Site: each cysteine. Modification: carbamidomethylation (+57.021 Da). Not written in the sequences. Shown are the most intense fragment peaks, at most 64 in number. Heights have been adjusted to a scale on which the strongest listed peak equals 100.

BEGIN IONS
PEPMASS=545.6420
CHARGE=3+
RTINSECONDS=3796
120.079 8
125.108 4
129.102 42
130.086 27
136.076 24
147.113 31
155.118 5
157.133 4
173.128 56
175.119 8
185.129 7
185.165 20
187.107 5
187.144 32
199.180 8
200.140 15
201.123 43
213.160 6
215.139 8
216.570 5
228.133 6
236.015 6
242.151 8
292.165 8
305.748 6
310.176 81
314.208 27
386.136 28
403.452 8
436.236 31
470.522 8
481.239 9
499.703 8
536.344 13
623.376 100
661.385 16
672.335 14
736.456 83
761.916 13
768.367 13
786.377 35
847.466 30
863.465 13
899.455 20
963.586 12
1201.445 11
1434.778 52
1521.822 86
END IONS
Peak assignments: y1 +K = 147.113, y2 +Y = 310.176, y4 +LL = 536.344, y5 +S = 623.376, y6 +L = 736.456, y8 +NI = 963.586, y13 = 1521.822, b2 +LS = 201.123, b6 = 672.335, b7 +N = 786.377, b8 +I = 899.455, y1-18 = 129.102, y1-17 = 130.086, y2-18 = 292.165, b7-18 = 768.367, a2 = 173.128, internal-NI-28 = 200.140, internal-NI = 228.133, internal-ILS = 314.208, immonium Y = 136.076
Potential peptides:
- LSNNDKNILSLLYK 0.99
Calculated mass: 1633.9039 Da
Error: +0.2 ppm
Cleavages seen: 9 of 13
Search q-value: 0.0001
Species: Plasmodium falciparum
Order not shown by the fragments: N3-K6

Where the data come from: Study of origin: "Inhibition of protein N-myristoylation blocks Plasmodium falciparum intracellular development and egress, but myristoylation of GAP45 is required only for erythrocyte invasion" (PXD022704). Taxon: Plasmodium falciparum 3D7. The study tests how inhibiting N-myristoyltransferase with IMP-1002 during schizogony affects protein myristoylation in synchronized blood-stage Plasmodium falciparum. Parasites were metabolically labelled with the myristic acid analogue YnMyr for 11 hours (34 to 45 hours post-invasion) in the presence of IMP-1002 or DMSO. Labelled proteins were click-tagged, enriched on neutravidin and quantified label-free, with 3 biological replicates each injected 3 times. Conditions of this sample: strain: 3D7; material: schizont-stage parasites (saponin-lysed infected erythrocytes); treatment: vehicle (DMSO); time: 11 hours labelling, 34 to 45 hours post-invasion; medium: RPMI 1640 with Albumax II; extract: YnMyr-labelled proteins, neutravidin enriched. Cleaved with trypsin. Spectrometer: Q Exactive.